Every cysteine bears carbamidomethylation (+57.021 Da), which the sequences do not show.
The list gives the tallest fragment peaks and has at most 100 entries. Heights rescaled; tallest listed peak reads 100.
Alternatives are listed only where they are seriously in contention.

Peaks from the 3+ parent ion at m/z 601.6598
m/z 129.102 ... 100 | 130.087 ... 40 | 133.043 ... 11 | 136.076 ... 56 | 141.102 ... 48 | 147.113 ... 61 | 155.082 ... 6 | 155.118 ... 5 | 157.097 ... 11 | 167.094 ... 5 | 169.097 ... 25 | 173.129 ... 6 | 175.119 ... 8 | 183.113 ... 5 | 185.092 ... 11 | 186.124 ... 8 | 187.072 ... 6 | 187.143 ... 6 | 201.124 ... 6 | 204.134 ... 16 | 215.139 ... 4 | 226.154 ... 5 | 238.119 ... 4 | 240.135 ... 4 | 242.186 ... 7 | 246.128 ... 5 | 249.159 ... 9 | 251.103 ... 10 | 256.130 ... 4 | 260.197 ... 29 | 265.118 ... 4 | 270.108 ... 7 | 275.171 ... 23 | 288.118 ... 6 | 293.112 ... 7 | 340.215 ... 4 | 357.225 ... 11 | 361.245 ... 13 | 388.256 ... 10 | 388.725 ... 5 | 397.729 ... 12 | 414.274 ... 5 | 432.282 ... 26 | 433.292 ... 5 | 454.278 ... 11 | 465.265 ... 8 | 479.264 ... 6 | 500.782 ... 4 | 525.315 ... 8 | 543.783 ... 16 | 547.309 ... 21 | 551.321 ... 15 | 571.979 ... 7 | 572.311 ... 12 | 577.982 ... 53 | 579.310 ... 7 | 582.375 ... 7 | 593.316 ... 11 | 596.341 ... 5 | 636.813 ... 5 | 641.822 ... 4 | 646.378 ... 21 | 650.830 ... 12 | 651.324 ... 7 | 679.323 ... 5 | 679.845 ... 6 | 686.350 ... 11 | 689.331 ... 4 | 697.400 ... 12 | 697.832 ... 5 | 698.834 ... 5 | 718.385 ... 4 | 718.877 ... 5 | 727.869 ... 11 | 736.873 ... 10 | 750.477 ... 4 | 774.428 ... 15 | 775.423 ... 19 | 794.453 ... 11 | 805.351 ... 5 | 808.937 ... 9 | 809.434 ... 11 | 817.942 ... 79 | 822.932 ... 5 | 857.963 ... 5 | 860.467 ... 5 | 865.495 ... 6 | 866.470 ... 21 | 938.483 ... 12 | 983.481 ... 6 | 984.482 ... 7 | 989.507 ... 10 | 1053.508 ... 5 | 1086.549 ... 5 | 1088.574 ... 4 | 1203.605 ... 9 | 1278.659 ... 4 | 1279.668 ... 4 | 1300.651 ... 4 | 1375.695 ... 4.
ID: APSLRPKDYEVDATLK
Confidence in the match: 99%
Modifications: none; Theoretical neutral mass: 1801.9574 Da; Matched intensity: 66%; Backbone bonds with an ion: 13 of 15; Protein's organism: Homo sapiens; Measured neutral mass: 1801.958 Da; Residues the ladder does not order: L4-R5, P6-K7
Labelled peaks: 147.113 = y1 +K | 260.197 = y2 +L | 361.245 = y3 +T | 432.282 = y4 +A | 547.309 = y5 +D | 646.378 = y6 +V | 775.423 = y7 +E | 938.483 = y8 +Y | 1053.508 = y9 +D | 1278.659 = y11 +PK | 774.428 = y13^2+ +LR | 817.942 = y14^2+ +S | 866.470 = y15^2+ +P | 577.982 = y15^3+ | 169.097 = b2 +AP | 256.130 = b3 +S | 525.315 = b5 +LR | 865.495 = b8 +PKD | 686.350 = b12^2+ | 129.102 = y1-H2O | 130.087 = y1-NH3 | 242.186 = y2-H2O | 414.274 = y4-H2O | 808.937 = y14-H2O^2+ | 809.434 = y14-NH3^2+ | 857.963 = y15-NH3^2+ | 238.119 = b3-H2O | 141.102 = a2 | 157.097 = internal PS-CO | 173.129 = internal SL-CO | 183.113 = internal SL-H2O | 185.092 = internal PS | 187.072 = internal DA | 187.143 = internal TL-CO | 201.124 = internal SL | 215.139 = internal TL | 226.154 = internal PK | 265.118 = internal YE-CO | 270.108 = internal DAT-H2O | 288.118 = internal DAT | 293.112 = internal YE | 357.225 = internal SLR | 454.278 = internal PSLR | 136.076 = immonium Y | 1279.668 = y11 isotope

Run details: The material is from Homo sapiens. Conditions of this sample: strain: primary adipose-derived stem cells; medium: StemPro E8 serum- and albumin-free medium; time: 24 h preconditioning; method: nanoUPLC C18 reversed phase, Q Exactive Plus, positive mode, label-free. Fragmentation technique: HCD.